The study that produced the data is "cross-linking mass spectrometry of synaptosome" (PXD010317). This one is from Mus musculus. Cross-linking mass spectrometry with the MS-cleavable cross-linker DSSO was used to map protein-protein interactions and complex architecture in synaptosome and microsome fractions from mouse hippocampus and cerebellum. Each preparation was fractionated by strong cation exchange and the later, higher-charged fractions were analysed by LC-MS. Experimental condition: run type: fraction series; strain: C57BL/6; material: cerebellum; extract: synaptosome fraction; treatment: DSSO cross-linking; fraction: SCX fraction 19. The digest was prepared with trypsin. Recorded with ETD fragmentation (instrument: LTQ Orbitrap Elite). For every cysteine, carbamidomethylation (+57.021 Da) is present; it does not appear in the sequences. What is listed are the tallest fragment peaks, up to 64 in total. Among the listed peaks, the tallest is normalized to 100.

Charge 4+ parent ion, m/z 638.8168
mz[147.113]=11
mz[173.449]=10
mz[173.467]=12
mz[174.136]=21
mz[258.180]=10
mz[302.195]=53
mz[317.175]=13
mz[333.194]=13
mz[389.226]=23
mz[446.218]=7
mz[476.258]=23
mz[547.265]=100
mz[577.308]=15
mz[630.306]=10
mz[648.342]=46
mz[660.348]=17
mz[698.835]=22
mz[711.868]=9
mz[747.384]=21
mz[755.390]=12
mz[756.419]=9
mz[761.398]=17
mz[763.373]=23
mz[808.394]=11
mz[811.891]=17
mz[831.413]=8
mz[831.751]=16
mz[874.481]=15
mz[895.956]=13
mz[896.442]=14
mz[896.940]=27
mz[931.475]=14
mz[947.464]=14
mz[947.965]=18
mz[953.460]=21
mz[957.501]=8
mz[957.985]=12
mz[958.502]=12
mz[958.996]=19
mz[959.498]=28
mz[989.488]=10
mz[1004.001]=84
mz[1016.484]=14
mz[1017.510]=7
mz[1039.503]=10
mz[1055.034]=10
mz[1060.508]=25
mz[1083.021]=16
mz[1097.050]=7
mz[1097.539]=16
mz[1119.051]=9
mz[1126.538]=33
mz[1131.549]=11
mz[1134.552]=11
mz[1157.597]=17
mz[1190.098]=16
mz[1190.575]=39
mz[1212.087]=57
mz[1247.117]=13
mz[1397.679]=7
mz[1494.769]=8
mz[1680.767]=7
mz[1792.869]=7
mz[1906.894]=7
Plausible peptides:
1) RQSSTADAPEAQHEPGITITEWK, almost certain, 99%
Modified residues: none | Error: +3.1 ppm | Share of listed intensity explained: 75% | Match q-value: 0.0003 | Protein's organism: Mus musculus
Marked peaks:
* 547.265 = z4
* 1004.001 = c19^2+
* 1212.087 = c22^2+
* 302.195 = c2
* 648.342 = c6
* 1190.575 = z22^2+
* 1126.538 = z21^2+
* 896.940 = c17^2+
* 1060.508 = c10
* 476.258 = c4
* 763.373 = c7
* 389.226 = c3
* 698.835 = c13^2+
* 747.384 = z13^2+
* 174.136 = c1
* 953.460 = z17^2+
* 947.965 = c18^2+ iso1
* 761.398 = z6
* 660.348 = z5
* 1157.597 = z10
* 811.891 = c15^2+
* 1083.021 = z20^2+
* 577.308 = c5
* 874.481 = z7
* 931.475 = c9
* 947.464 = c18^2+
* 317.175 = z2
* 333.194 = y2
* 895.956 = z16^2+
* 1131.549 = c11
* 808.394 = c22^3+
* 147.113 = y1
* 1039.503 = z19^2+
* 630.306 = c12^2+
* 711.868 = z12^2+
* 1119.051 = c21^2+
* 1494.769 = z13+H
* 1792.869 = c17
* 446.218 = z3